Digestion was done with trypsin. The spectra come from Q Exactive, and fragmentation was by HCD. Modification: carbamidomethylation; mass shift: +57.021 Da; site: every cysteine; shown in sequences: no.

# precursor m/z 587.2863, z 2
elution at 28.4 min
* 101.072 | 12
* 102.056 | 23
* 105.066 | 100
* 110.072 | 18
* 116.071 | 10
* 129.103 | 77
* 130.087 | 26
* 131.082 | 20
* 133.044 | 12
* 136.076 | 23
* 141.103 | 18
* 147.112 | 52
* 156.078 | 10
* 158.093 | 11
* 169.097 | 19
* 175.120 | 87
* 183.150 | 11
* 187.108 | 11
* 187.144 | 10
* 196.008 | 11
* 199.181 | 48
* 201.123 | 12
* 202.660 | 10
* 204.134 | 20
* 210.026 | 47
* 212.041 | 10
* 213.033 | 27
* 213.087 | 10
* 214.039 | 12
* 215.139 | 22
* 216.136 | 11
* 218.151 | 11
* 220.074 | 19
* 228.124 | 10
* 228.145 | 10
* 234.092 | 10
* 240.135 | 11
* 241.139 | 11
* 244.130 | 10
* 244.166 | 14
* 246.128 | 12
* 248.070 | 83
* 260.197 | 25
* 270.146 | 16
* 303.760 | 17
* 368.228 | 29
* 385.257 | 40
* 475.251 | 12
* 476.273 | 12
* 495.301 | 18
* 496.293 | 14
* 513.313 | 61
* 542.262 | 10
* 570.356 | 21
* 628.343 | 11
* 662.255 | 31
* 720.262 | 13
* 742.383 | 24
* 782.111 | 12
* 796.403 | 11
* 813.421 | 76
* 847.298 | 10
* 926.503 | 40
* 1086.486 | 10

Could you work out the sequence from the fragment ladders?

With m/z 587.2863 and charge 2+, the precursor has a neutral mass of 1172.558 Da.

Reading from the C-terminal end, the y series starts at water plus a proton (19.018):
y1 175.120: +156.102 = R
y3 385.257: +210.137 = a gap that fits L/I + P (order open)
y4 513.313: +128.056 = Q
y5 628.343: +115.030 = D
y6 742.383: +114.040 = N
y7 813.421: +71.038 = A
y8 926.503: +113.082 = L/I
Spacing between the final y ion and MH+: 247.06 = a gap that fits C(+57.02) + S (order open)

Together the steps give [247.06]LANDQ[210.137]R, with each open stretch written as its mass. Read L as L or I.

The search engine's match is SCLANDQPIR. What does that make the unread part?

Gap 247.06 -> SC(cam) (247.063)
Gap 210.137 -> PI (210.137)
The whole peptide comes to 1172.561 Da, against 1172.558 measured.

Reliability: 0.99
Annotation:
y1 175.120
b2 248.070
y7 813.421
y4 513.313
y3 385.257
y8 926.503
y3-17 368.228
y6 742.383
a2 220.074
y4-18 495.301
y4-17 496.293
imm(C(cam)) 133.044
imm(Q) 101.072
y7-17 796.403
y1-17 158.093
y5 628.343